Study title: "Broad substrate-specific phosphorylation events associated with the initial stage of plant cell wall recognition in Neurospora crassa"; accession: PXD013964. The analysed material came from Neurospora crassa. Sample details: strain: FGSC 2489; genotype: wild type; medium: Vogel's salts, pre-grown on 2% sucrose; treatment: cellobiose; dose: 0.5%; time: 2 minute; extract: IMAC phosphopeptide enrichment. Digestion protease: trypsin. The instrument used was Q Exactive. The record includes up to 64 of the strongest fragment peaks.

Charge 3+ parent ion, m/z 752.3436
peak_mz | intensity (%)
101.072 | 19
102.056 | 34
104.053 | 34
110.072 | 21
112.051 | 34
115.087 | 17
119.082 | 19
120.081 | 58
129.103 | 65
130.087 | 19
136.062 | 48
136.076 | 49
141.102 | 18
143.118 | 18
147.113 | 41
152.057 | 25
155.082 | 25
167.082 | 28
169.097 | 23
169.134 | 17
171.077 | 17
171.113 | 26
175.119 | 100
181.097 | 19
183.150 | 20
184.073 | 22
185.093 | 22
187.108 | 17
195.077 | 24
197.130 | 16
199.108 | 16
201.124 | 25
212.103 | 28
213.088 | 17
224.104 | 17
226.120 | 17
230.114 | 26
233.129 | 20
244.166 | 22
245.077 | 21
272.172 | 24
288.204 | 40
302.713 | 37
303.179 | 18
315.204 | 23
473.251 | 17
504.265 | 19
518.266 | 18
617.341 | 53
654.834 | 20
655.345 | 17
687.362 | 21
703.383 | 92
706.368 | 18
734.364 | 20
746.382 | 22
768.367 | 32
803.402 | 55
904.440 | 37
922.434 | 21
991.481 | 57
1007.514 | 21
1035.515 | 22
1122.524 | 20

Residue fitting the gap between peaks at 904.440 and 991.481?
Observed difference: 87.041. Matching residue: serine (S). Residue mass: 87.032.

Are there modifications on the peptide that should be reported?
Yes, namely phosphorylation on S7.

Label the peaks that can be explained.
101.072 -> immonium Q, 102.056 -> immonium E, 104.053 -> immonium M, 175.119 -> y1, 212.103 -> b2-H2O, 213.088 -> b2-NH3, 230.114 -> b2, 303.179 -> y3, 473.251 -> b4, 518.266 -> b10-H3PO4(2+), 617.341 -> y7, 746.382 -> y8, 768.367 -> b7-H3PO4, 803.402 -> y9, 904.440 -> y10, 922.434 -> b9-H3PO4, 991.481 -> y11, 1035.515 -> b10-H3PO4, 1122.524 -> y12

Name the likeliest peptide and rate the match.
1. TQSRPES[Phospho]PGLMSTGEGSGIAGR	strong, 95%
2. TQS[Phospho]RPESPGLMSTGEGSGIAGR	very weak, 5%

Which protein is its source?
WD repeat protein (NCU09162, U9W2M0), residues 146 to 167.